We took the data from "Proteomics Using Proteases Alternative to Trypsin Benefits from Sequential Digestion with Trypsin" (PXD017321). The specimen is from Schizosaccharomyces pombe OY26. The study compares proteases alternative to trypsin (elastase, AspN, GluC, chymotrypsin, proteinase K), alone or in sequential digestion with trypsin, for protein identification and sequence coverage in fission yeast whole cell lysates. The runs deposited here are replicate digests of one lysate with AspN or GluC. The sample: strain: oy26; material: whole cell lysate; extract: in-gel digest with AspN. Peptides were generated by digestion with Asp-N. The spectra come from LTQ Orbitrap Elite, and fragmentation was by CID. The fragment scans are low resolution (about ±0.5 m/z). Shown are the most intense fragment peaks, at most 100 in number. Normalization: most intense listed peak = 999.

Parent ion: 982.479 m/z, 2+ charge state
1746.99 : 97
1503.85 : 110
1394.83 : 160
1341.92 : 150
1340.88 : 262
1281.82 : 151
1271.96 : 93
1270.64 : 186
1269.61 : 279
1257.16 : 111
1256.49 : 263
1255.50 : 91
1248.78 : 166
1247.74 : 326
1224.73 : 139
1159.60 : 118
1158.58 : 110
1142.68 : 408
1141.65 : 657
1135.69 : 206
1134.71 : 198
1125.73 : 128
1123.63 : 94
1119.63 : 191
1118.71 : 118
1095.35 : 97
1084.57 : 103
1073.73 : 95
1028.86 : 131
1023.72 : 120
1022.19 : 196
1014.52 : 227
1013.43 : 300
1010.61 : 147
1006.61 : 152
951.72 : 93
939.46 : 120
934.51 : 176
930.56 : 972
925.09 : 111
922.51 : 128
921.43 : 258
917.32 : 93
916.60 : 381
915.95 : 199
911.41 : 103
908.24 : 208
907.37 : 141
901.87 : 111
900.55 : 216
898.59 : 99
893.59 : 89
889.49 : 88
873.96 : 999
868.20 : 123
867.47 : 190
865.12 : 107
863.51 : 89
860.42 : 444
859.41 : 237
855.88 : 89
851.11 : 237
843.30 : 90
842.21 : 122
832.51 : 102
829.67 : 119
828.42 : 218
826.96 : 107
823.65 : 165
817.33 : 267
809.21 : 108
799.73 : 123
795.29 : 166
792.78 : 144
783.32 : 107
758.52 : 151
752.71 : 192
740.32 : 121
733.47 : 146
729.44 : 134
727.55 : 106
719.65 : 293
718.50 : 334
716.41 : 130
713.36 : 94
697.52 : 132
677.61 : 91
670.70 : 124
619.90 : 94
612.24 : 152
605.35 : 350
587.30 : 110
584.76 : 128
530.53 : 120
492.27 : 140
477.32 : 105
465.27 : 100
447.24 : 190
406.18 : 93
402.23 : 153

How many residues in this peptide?
Peptide length = 16 residues.

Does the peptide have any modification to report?
Yep: carbamidomethylation on C7.

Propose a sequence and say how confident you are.
* DDSFFKC[Carbamidomethyl]IQKAYEILS: 99%

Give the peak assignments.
{"447.24": "b4-H2O", "465.27": "b4", "612.24": "b5", "740.32": "b6", "823.65": "y7", "900.55": "b7", "925.09": "y15^2", "951.72": "y8", "1013.43": "b8", "1014.52": "b8 M+1", "1123.63": "b9-H2O", "1141.65": "b9", "1142.68": "b9 M+1", "1224.73": "y10", "1269.61": "b10", "1270.64": "b10 M+1", "1340.88": "b11", "1341.92": "b11 M+1", "1503.85": "b12"}

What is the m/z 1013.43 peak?
The annotation at m/z 1013.43 is b8, which stands for the first 8 residues (DDSFFKCI), charge 1+.